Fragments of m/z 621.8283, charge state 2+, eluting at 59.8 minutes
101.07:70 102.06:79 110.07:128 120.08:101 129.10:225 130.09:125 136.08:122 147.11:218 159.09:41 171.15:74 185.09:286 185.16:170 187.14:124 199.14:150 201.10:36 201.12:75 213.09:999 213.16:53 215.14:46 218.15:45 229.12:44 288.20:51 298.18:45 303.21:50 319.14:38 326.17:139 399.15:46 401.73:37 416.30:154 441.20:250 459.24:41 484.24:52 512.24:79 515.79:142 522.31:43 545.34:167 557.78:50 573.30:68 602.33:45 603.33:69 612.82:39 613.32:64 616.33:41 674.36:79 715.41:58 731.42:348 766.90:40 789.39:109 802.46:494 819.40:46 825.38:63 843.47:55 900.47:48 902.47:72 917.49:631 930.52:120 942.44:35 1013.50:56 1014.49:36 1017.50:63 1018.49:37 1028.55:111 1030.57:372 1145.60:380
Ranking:
  PDIDAWELRK - 0.99
Modified residues: none; Formula: C56H87N15O17; Calculated mass: 1241.6404 Da; Precursor error: +1.3 ppm; Share of listed intensity explained: 66%; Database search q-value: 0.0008; Precursor neutral mass: 1241.642 Da
Assignments: 102.06 (immonium E), 129.10 (y(1)-H2O+), 130.09 (y(1)-NH3+), 147.11 (y(1)+), 159.09 (immonium W), 185.09 (a(2)+), 213.09 (b(2)+), 298.18 (a(3)+), 303.21 (y(2)+), 326.17 (b(3)+), 401.73 (y(6)++), 416.30 (y(3)+), 441.20 (b(4)+), 484.24 (a(5)+), 512.24 (b(5)+), 515.79 (y(8)++), 545.34 (y(4)+), 573.30 (y(9)++), 612.82 (precursor-H2O++), 731.42 (y(5)+), 802.46 (y(6)+), 917.49 (y(7)+), 1030.57 (y(8)+), 1145.60 (y(9)+)

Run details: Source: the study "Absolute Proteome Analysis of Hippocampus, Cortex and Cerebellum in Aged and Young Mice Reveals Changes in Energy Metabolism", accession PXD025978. The analysed material came from Mus musculus. Recorded for this sample: strain: C57BL/10J; extract: SDS lysate, MED FASP LysC and trypsin digest. The protease here was trypsin. Acquisition details: instrument Q Exactive HF, fragmentation HCD.